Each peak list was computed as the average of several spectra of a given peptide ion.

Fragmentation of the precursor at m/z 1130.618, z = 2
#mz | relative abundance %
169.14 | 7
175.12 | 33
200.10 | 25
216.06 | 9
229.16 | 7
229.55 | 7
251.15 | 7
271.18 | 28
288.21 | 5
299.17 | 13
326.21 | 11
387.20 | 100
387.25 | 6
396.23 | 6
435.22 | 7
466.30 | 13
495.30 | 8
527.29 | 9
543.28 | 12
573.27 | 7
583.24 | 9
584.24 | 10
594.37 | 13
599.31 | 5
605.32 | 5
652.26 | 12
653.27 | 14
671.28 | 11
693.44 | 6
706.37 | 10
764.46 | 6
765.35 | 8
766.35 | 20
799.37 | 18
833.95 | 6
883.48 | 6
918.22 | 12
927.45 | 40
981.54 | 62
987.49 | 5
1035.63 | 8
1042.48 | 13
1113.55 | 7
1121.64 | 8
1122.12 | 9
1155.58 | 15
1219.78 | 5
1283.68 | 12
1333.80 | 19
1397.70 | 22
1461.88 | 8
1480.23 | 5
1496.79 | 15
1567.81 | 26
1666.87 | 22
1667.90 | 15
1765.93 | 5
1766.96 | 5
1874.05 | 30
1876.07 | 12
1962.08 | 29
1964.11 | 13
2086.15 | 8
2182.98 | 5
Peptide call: AQVPVVVAVNKIDKPEADPDR, probability 99%
Modifications: none; Species: Escherichia coli
Explained peaks:
- y_1, 175.12
- b_2, 200.10
- a_3, 271.18
- b_3, 299.17
- y_3, 387.20
- b_4, 396.23
- int PVVVA, 466.30
- b_5, 495.30
- y_5, 573.27
- b_6, 594.37
- b_7, 693.44
- b_8, 764.46
- y_7, 799.37
- y_15²⁺, 833.95
- y_16²⁺, 883.48
- y_8, 927.45
- y_18²⁺, 981.54
- y_9, 1042.48
- precursor-H2O²⁺, 1121.64
- precursor-NH3²⁺, 1122.12
- y_10, 1155.58
- y_11, 1283.68
- b_13, 1333.80
- y_12, 1397.70
- b_14, 1461.88
- y_13, 1496.79
- y_14, 1567.81
- y_15, 1666.87
- y_15 isotope, 1667.90
- y_16, 1765.93
- b_18, 1874.05
- y_18, 1962.08
- b_20, 2086.15

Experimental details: The origin of the sample is Escherichia coli. Fragmentation by HCD.